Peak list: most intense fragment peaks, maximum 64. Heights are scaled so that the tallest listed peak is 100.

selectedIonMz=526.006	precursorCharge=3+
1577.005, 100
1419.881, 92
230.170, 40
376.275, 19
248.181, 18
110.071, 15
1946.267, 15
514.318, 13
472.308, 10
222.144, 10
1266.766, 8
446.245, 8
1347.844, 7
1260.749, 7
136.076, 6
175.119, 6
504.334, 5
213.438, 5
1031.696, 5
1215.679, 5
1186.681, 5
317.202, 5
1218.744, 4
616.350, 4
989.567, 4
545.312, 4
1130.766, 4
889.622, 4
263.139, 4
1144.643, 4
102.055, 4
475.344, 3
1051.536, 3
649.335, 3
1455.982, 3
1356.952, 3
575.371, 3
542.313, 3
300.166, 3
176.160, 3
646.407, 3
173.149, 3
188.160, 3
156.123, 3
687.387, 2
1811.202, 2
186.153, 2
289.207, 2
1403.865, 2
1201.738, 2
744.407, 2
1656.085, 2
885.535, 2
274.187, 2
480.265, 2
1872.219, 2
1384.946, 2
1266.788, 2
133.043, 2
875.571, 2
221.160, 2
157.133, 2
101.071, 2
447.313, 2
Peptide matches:
- (+229.16)-SEVAAGVK(+229.16)K(+229.16) - strong
Modifications: a TMT 6/10/11-plex tag on the N-terminus, a TMT 6/10/11-plex tag on K8 and a TMT 6/10/11-plex tag on K9
Molecular formula: C62[13C]12H129N14[15N]3O19
Monoisotopic mass: 1574.9964 Da
Share of listed intensity explained: 20%
Bonds covered: 7 of 8
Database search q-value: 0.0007
Protein's organism: Homo sapiens
Order not fixed by the main ion series: V7-K8
Labelled peaks:
102.055: imm(E)
230.170: cleaved tag
289.207: a1
317.202: b1
376.275: y1
446.245: b2
545.312: b3
616.350: b4
687.387: b5
744.407: b6
889.622: y4
1031.696: y6
1130.766: y7

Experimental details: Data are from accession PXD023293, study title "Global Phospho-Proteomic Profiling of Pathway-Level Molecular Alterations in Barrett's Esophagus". Sample source (organism): Homo sapiens. Experimental condition: material: esophageal biopsy; multiplexed: Barrett's esophagus, paired adjacent normal and non-Barrett's control biopsies. Digestion was done with trypsin. MS instrument: Q Exactive HF-X. Where isotope peaks gave a fragment's charge, it was converted to its singly charged m/z.